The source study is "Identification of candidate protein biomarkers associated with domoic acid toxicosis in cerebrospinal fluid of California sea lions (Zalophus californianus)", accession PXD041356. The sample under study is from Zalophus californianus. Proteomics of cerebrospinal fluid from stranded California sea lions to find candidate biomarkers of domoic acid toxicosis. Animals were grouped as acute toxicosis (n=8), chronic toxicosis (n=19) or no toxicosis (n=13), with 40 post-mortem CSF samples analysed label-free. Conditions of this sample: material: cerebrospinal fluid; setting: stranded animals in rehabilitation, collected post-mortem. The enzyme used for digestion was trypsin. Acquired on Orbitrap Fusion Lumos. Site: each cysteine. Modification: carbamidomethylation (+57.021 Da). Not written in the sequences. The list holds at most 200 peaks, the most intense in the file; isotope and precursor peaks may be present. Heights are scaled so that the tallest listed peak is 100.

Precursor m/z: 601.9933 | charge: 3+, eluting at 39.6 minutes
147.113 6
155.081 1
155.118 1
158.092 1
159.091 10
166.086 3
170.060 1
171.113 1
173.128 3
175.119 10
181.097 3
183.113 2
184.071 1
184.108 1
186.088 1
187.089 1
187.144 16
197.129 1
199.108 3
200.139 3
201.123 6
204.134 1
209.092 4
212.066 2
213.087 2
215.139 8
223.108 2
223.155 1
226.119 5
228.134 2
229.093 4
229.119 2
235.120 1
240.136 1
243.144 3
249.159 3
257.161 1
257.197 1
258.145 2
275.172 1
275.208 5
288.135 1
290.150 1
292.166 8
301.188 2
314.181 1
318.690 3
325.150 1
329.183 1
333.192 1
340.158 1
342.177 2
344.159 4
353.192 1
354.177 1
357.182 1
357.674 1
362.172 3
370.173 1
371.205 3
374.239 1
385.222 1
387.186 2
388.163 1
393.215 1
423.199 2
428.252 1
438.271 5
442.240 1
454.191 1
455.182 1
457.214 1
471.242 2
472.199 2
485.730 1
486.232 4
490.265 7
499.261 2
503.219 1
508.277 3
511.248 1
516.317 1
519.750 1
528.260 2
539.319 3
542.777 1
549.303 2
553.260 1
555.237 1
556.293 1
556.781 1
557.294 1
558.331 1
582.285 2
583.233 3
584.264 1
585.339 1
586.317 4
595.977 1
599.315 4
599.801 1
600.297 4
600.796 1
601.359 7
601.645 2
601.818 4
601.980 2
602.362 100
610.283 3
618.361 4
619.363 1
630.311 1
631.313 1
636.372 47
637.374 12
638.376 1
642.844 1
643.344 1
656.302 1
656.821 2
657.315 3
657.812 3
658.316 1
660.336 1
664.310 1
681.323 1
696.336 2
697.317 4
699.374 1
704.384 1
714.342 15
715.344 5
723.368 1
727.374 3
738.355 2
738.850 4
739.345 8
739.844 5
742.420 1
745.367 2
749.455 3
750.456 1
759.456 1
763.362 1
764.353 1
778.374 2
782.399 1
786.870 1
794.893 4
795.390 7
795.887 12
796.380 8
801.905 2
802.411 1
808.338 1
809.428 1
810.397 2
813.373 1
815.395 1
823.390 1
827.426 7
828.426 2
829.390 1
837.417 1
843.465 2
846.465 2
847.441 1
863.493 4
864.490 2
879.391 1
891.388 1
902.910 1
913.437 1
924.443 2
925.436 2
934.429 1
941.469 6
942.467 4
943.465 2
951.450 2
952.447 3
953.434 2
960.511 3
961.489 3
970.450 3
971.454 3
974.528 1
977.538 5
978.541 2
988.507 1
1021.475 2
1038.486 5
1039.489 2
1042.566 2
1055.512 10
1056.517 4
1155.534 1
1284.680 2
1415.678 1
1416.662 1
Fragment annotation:
y1 +K	147.113
y2 +K	275.208
y3 +Y	438.271
y4 +T	539.319
y5 +P	636.372
y5^2	318.690
y6 +I	749.455
y7 +N	863.493
y8 +N	977.538
b2 +NK	243.144
b3 +Q	371.205
b4 +D	486.232
b5 +L	599.315
b6 +D	714.342
b6^2	357.674
b7 +I	827.426
b8 +N	941.469
b8^2	471.242
b9 +N	1055.512
b9^2	528.260
y2-H2O	257.197
y5-H2O	618.361
y7-NH3	846.465
y8-NH3	960.511
b2-NH3	226.119
b3-H2O	353.192
b3-NH3	354.177
b5-NH3	582.285
b6-H2O	696.336
b6-NH3	697.317
b7-NH3	810.397
b8-NH3	924.443
b9-NH3	1038.486
b9-NH3^2	519.750
int(PT-CO)	171.113
int(PT-H2O)	181.097
int(PT)	199.108
int(IN-CO)	200.139
int(DL-CO)	201.123
int(IN)	228.134
int(NN)	229.093
int(DL)	229.119
int(KQ)	257.161
int(YK)	292.166
int(INN)	342.177
int(PTY-H2O)	344.159
int(PTY)	362.172
int(TYK)	393.215
int(PTYK)	490.265
y5-H2O iso1	619.363
y5 iso1	637.374
y5 iso2	638.376
b6 iso1	715.344
y6 iso1	750.456
b7 iso1	828.426
y7 iso1	864.490
b8 iso1	942.467
b8 iso2	943.465
y8 iso1	978.541
b9-NH3 iso1	1039.489
b9 iso1	1056.517
First choice: NKQDLDINNIPTYKK 0.99
Formula: C79H130N22O26 | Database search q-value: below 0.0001 | Protein: Calbindin (CALB1, A0A6J2ETV1) | Location: 222-236 | Taxon: Zalophus californianus